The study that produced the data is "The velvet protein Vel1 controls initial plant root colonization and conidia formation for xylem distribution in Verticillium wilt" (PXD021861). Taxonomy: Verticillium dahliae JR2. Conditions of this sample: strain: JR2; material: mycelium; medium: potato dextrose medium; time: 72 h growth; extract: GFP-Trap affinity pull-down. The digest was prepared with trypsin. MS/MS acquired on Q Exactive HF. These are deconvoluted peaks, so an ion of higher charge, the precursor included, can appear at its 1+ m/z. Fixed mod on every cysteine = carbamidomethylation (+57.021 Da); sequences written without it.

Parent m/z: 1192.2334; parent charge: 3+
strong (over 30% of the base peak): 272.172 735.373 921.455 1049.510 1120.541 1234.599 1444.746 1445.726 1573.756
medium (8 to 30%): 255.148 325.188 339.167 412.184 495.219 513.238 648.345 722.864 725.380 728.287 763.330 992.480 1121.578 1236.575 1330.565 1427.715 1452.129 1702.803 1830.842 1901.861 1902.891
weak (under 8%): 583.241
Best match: ENLDQYPNAETIVWAQEEPLNAGAWSFTQPR
Reliability: fairly confident
Modifications: none
Elemental formula: C160H232N42O52
Mass error: -0.5 ppm
Explained intensity: 71%
Backbone bonds with an ion: 13 of 30
From protein: 2-oxoglutarate dehydrogenase, mitochondrial (BJF96_g6253, A0A2J8C0R2)
Taxon: Verticillium dahliae
Marked peaks: y2-NH3 = 255.15, y2 = 272.17, b3-H2O = 339.17, b5-NH3 = 583.24, y5 = 648.35, y13 2+ = 722.86, y6 = 735.37, b6 = 763.33, y7 = 921.46, y8 = 992.48, y9 = 1049.51, y10 = 1120.54, y11 = 1234.60, y13-NH3 = 1427.72, y13 = 1444.75, y14 = 1573.76, y15 = 1702.80, y16 = 1830.84